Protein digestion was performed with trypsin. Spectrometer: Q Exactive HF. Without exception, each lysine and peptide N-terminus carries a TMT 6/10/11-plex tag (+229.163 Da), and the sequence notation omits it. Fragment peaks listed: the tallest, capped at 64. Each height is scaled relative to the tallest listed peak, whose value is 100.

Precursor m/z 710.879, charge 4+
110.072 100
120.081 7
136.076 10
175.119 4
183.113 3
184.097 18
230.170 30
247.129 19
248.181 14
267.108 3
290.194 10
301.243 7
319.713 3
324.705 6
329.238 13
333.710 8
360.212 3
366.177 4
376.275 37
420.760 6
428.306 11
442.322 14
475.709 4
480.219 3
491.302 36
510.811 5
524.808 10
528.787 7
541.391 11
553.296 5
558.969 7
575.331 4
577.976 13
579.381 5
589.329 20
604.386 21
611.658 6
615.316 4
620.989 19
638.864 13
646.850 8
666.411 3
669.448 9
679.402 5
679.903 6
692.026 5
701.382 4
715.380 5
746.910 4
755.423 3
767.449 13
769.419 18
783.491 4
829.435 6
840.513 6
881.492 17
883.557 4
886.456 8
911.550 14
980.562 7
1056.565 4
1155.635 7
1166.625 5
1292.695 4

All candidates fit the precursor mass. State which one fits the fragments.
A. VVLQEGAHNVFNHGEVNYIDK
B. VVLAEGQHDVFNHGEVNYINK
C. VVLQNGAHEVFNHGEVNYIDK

C: VVLQNGAHEVFNHGEVNYIDK. The counts of b and y ions that match are 18 for A, 4 for B and 22 for C.

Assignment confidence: high, 99%
Annotated peaks:
ion	m/z
y1	376.275
y2	491.302
y3	604.386
y4	767.449
y5	881.492
y6	980.562
y8	1166.625
b1	329.238
b2	428.306
b3	541.391
b4	669.448
b5	783.491
b6	840.513
b7	911.550
b8++	524.808
b9++	589.329
b10++	638.864
b12++	769.419
b13+++	558.969
b14+++	577.976
b15+++	620.989
b17+++	692.026
b13-NH3++	829.435
a1	301.243
a7	883.557
int. HE	267.108
int. HEV	366.177
imm. H	110.072
imm. F	120.081
imm. Y	136.076
whole tag	230.170